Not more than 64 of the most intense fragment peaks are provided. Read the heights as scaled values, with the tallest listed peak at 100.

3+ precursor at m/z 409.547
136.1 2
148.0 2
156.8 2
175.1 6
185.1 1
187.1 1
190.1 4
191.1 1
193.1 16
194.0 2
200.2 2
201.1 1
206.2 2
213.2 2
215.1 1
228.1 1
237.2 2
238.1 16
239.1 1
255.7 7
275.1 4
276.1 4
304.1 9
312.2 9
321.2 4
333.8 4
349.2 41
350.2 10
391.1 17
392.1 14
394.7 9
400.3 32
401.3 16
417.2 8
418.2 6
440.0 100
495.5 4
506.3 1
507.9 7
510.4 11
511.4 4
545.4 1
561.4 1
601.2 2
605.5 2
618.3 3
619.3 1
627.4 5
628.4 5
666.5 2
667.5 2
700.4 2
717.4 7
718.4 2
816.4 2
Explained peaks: y2++ at 156.8 | y1 at 175.1 | a1 at 193.1 | y3++ at 206.2 | y2 at 312.2 | a2 at 321.2 | y6++ at 333.8 | b2 at 349.2 | b2 13C at 350.2 | y7++ at 391.1 | y8++ at 440.0 | y4 at 510.4 | y4 13C at 511.4 | b5 at 618.3 | b5 13C at 619.3 | y6 at 666.5 | b6 at 717.4 | b6 13C at 718.4 | b7 at 816.4
Interpretation: [Carbamidomethyl]-YQPDGVVVHR
Posterior probability: 75%

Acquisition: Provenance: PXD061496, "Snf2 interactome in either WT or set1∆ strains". Taxonomy: Saccharomyces cerevisiae. Sample details: material: Snf2-GFP affinity purification; extract: GFP nanobody pull-down, in-gel trypsin digest. The proteins were cleaved with trypsin. The peptides were measured on Orbitrap Fusion. Fragment tolerance: 0.5 m/z.